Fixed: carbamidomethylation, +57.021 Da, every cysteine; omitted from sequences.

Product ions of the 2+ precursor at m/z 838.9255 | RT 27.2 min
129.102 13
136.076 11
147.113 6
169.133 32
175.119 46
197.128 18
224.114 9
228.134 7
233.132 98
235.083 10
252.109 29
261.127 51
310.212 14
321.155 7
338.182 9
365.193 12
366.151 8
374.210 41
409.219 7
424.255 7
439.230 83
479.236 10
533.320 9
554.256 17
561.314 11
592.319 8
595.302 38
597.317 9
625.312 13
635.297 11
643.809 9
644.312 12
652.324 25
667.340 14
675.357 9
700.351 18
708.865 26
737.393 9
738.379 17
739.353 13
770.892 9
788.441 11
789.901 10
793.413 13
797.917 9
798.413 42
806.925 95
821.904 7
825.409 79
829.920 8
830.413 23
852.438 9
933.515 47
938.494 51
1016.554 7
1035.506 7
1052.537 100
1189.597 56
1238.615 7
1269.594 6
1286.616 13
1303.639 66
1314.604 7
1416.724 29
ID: M[Oxidation]IINHNISALN[Deamidated]TYR
Match probability: 99%
Mods: oxidation on M1 and deamidation on N11
Calculated mass: 1675.8352 Da
Precursor error: +0.7 ppm
Species: Thermoclostridium stercorarium
Neutral mass: 1675.836 Da
Stretches of unproven order: M1-I2
Fragment assignments: 136.076 = imm. Y | 175.119 = y1 | 197.128 = b2-CH4SO | 224.114 = internal-NH-CO | 228.134 = internal-IN | 233.132 = a2 | 252.109 = internal-NH | 261.127 = b2 | 310.212 = b3-CH4SO | 321.155 = y2-NH3 | 338.182 = y2 | 365.193 = internal-INH | 366.151 = internal-NHN | 374.210 = b3 | 424.255 = b4-CH4SO | 439.230 = y3 | 479.236 = internal-INHN | 554.256 = y4 | 561.314 = b5-CH4SO | 595.302 = y10++ | 597.317 = a5 | 625.312 = b5 | 643.809 = y11-NH3++ | 644.312 = y11-NH3++ M+1 | 652.324 = y11++ | 667.340 = y5 | 675.357 = b6-CH4SO | 700.351 = y12-NH3++ | 708.865 = y12++ | 738.379 = y6 | 739.353 = b6 | 788.441 = b7-CH4SO | 806.925 = prec-CH4SO++ | 825.409 = y7 | 829.920 = prec-H2O++ | 830.413 = prec-NH3++ | 852.438 = b7 | 938.494 = y8 | 1035.506 = y9-NH3 | 1052.537 = y9 | 1189.597 = y10 | 1238.615 = b11 | 1286.616 = y11-NH3 | 1303.639 = y11 | 1416.724 = y12

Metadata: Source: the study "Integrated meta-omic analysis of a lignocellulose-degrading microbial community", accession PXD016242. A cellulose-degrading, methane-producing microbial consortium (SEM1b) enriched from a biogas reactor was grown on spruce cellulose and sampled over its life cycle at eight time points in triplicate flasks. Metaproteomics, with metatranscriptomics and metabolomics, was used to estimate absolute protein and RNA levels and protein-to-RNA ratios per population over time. The protease used was trypsin. MS instrument: Q Exactive | fragmentation: HCD.